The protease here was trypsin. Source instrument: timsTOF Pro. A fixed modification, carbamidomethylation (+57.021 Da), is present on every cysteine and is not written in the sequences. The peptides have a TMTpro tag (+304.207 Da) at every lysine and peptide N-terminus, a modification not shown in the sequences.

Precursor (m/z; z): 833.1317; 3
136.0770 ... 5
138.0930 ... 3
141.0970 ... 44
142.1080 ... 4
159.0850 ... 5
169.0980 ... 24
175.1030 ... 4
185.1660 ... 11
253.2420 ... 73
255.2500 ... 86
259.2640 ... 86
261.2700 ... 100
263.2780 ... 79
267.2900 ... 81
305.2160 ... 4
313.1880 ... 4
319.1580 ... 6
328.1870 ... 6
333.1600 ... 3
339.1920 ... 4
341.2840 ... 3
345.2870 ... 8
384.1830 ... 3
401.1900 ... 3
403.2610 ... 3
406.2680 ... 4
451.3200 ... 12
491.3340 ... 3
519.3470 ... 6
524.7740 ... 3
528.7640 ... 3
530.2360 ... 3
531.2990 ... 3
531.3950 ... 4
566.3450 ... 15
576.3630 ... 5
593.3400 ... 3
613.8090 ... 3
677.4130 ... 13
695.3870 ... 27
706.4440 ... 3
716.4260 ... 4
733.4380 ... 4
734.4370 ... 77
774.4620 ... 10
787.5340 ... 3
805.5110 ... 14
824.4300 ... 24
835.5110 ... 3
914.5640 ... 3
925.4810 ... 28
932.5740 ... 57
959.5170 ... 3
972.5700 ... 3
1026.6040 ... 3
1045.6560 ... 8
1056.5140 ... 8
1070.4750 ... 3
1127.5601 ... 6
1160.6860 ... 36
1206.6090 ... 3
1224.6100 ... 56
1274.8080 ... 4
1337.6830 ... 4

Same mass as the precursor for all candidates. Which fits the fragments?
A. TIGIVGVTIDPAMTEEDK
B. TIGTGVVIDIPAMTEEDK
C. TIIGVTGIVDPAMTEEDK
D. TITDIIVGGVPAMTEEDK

Answer: B

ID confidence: 99%
Labelled peaks: whole tag = 305.2160 | int. VID = 328.1870 | y3-H2O 2+ = 339.1920 | b1 = 406.2680 | y1 = 451.3200 | b2 = 519.3470 | y6 2+ = 528.7640 | y2 = 566.3450 | b3 = 576.3630 | b4 = 677.4130 | y3 = 695.3870 | a5 = 706.4440 | b5-H2O = 716.4260 | b5 = 734.4370 | y4 = 824.4300 | b7-H2O = 914.5640 | y5 = 925.4810 | b7 = 932.5740 | b8 = 1045.6560 | y6 = 1056.5140 | y7 = 1127.5601 | b9 = 1160.6860 | y8-H2O = 1206.6090 | y8 = 1224.6100 | y9 = 1337.6830